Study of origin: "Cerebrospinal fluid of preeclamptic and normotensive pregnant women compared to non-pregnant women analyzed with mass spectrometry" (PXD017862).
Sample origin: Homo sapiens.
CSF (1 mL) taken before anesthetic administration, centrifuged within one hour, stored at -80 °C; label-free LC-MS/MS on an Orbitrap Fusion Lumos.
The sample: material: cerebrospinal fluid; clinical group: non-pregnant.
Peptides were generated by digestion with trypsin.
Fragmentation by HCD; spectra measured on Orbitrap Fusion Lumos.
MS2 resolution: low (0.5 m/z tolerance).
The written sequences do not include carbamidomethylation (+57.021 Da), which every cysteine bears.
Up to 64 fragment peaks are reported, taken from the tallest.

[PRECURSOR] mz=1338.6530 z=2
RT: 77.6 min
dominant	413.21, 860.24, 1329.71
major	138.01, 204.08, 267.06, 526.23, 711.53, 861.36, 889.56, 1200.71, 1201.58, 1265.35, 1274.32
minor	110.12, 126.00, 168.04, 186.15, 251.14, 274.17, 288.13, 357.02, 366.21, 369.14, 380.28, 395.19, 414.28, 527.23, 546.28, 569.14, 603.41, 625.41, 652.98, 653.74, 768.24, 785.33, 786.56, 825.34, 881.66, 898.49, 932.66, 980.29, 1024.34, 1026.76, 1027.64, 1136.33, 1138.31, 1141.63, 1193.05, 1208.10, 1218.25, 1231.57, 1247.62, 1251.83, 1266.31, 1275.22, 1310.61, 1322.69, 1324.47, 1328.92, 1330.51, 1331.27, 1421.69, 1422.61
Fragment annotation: 413.21 = y3 +HEK; 526.23 = y4 +L; 625.41 = y5 +V; 785.33 = y6 +C; 898.49 = y7 +L; 1141.63 = y9 +N(+0.98)Q; 288.13 = b2 +RM; 860.24 = b7; 1136.33 = b9 +YL; 1322.69 = b11 +SV; 1421.69 = b12 +V; 711.53 = b12^2+; 825.34 = b14^2+ +LN(+0.98); 889.56 = b15^2+ +Q; 1200.71 = b20^2+; 1265.35 = b21^2+ +E; 395.19 = y3-H2O; 357.02 = a3; 768.24 = y6-NH3 or b13^2+; 1328.92 = prec-H2O^2+; 110.12 = immonium H; 414.28 = y3 iso1; 861.36 = b7 iso1; 1422.61 = b12 iso1
Putative peptide: RMPCAEDYLSVVLN(+0.98)QLCVLHEK via the M+1 peak
Probability: 0.75
Not ruled out: RMPCAEDYLSVVLNQ(+0.98)LCVLHEK via the M+1 peak 0.15
Protein match: Albumin (ALB, P02768)
Taxon: Homo sapiens
Measured neutral mass: 2675.291 Da (M+1 peak)